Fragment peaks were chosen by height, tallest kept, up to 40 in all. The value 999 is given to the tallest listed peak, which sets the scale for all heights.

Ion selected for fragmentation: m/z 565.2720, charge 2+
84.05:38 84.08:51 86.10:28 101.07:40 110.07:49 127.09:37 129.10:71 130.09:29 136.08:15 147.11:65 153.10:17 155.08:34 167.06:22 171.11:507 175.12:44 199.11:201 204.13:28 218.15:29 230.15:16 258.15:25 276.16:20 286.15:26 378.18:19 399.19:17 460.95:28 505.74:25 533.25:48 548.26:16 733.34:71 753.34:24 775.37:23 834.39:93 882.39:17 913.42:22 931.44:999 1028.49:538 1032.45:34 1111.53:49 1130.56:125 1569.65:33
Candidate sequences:
#1 TPPTAEQEEK | secure, 99%
Elemental formula: C47H76N12O20; Mass error: -0.4 ppm; Backbone bonds with an ion: 7 of 9
Fragment annotation:
84.05	imm(E-H2O)
84.08	imm(K-NH3)
101.07	imm(Q)
129.10	y1-H2O
130.09	y1-NH3
147.11	y1
171.11	a2
199.11	b2
258.15	y2-H2O
276.16	y2
399.19	internal PTAE
505.74	y9-H2O++
533.25	y4
733.34	y6
834.39	y7
913.42	y8-H2O
931.44	y8
1028.49	y9

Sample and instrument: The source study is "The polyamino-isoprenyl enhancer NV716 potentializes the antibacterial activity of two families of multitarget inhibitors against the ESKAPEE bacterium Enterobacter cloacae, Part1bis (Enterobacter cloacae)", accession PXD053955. Biological source: Enterobacter cloacae. Sample conditions: strain: ATCC 23355; material: cell lysate; extract: streptavidin enrichment of click-labelled proteins. Enzyme used for proteolysis: trypsin. The spectra were recorded on Q Exactive Plus. Multiply charged fragments may be listed at their singly charged m/z, since the data were charge-deconvoluted.